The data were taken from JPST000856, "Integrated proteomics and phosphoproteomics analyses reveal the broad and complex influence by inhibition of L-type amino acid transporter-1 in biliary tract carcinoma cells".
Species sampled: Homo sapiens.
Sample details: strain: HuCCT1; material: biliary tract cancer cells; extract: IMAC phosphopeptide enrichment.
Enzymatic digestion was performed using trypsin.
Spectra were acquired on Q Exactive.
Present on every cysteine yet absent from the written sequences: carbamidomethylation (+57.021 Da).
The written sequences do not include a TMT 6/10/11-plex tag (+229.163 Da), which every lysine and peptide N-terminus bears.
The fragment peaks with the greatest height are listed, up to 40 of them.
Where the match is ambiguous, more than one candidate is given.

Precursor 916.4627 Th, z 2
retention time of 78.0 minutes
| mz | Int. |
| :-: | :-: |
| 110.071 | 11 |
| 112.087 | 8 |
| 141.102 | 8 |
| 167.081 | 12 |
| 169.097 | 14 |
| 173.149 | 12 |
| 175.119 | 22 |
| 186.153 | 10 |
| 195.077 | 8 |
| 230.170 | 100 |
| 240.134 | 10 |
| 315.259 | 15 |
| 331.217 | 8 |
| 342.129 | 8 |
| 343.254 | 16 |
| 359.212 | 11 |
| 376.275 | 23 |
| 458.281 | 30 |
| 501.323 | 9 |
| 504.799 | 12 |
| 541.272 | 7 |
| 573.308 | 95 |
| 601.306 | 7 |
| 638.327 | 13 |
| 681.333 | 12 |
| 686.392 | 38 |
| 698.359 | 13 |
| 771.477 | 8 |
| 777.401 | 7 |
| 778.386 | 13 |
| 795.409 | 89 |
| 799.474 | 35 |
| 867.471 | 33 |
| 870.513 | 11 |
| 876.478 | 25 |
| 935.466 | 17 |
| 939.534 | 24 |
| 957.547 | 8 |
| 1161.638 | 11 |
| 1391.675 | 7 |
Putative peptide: LDDLLAS(ph)PPPSGGGAR
P(correct): 99%
Could also be: nothing close
Formula: C73[13C]4H128N20[15N]O28P | Theoretical neutral mass: 1830.9080 Da | Share of listed intensity explained: 74% | Measured neutral mass: 1830.911 Da | Peptide ends: one end was not made by the enzyme
Fragment matches: y1 +R 175.119 | y7 601.306 | y8 +P 698.359 | y9 +P 795.409 | b1 +L 343.254 | b2 +D 458.281 | b3 +D 573.308 | b4 +L 686.392 | b5 +L 799.474 | b6 +A 870.513 | y8-NH3 681.333 | y9-H2O 777.401 | y9-NH3 778.386 | y11-H3PO4 935.466 | y13-H3PO4 1161.638 | b7-H3PO4 939.534 | a1 315.259 | a5 771.477 | p-H3PO4²⁺ 867.471 | immonium R-NH3 112.087 | cleaved tag 230.170